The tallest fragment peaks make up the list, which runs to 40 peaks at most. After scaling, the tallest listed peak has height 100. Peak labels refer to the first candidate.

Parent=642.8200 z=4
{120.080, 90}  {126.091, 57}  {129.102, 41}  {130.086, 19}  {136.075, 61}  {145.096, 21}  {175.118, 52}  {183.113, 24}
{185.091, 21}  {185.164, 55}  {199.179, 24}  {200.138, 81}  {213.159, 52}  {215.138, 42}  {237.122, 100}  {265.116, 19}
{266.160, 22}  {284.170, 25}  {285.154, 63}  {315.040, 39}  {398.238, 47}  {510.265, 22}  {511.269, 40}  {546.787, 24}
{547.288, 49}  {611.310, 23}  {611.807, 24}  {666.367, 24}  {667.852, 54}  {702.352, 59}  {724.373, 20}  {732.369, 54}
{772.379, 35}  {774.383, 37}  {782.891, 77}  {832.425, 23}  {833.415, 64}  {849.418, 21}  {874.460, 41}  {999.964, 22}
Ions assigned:
284.170 y2 +HK
510.265 y4 +PE
666.367 y5 +R
874.460 y7 +AH
511.269 y8^2 +F
546.787 y9^2 +A
611.310 y10^2 +E
667.852 y11^2 +L
732.369 y12^2 +E
782.891 y13^2 +T
833.415 y14^2 +T
999.964 y17^2 +SDM
285.154 b2 +[Acetyl]-KN
398.238 b3 +L
772.379 b7
129.102 y1-18
130.086 y1-17
266.160 y2-18
774.383 y13-17^2
215.138 int(LT)
120.080 immonium F
611.807 y10^2 iso1
Match: [Acetyl]-KNLTASDMTTELEAFAHRPEHK
ID confidence: 90%
Modifications: acetylation on the N-terminus; Calculated monoisotopic mass: 2567.2438 Da; Precursor mass error: +2.7 ppm; Share of listed intensity explained: 53%; Protein's organism: Homo sapiens

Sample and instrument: Organism(s): Homo sapiens. Peptides were generated by digestion with trypsin. The fragmentation method was HCD.